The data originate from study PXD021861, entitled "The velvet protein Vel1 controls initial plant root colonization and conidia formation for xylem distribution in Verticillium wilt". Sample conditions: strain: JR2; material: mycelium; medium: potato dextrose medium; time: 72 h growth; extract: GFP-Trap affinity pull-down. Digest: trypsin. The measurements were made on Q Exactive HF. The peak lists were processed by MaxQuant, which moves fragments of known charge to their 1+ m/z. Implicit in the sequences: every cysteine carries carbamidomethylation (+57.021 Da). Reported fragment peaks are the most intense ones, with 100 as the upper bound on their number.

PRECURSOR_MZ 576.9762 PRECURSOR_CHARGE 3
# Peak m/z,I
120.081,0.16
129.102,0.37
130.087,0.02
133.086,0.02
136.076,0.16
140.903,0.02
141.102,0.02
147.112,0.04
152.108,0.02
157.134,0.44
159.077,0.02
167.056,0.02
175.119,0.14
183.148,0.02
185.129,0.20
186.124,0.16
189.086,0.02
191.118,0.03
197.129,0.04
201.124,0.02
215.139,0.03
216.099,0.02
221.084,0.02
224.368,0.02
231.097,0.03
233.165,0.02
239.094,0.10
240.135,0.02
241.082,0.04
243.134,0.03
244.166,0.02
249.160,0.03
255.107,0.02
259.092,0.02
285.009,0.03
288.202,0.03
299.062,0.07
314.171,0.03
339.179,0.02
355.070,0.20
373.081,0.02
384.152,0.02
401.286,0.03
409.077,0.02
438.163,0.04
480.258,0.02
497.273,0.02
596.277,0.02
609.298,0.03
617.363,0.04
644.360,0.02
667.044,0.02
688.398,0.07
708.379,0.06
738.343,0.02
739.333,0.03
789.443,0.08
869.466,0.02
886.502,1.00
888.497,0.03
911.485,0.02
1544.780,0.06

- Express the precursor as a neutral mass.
  1727.907 Da, found by subtracting 1.00728 from the m/z and multiplying the difference by 3.

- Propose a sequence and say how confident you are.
  ALEEGGTGKPTASELLR 99%

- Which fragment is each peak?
  a2 (157.134) | int(GT) (159.077) | y1 (175.119) | b2 (185.129) | int(GK) (186.124) | int(LE-CO) (215.139) | int(GGT) (216.099) | int(EE-CO) (231.097) | int(EE-H2O) (241.082) | int(LE) (243.134) | int(EE) (259.092) | y2 (288.202) | b3 (314.171) | y3 (401.286) | y5 (617.363) | y6 (688.398) | y14^2 (708.379) | y7 (789.443) | y8-NH3 (869.466) | y8 (886.502) | y15 (1544.780)

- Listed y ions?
  y1, y2, y3, y5, y6, y7, y8, y14 and y15.

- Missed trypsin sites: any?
  No, none.

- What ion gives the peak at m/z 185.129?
  The peak at m/z 185.129 comes from b2, that is, the first 2 residues (AL), charge 1+.

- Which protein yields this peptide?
  CP-type G domain-containing protein (BJF96_g6046, A0AA44WFE7), residues 445 to 461 (other genes whose proteins hold it: 1).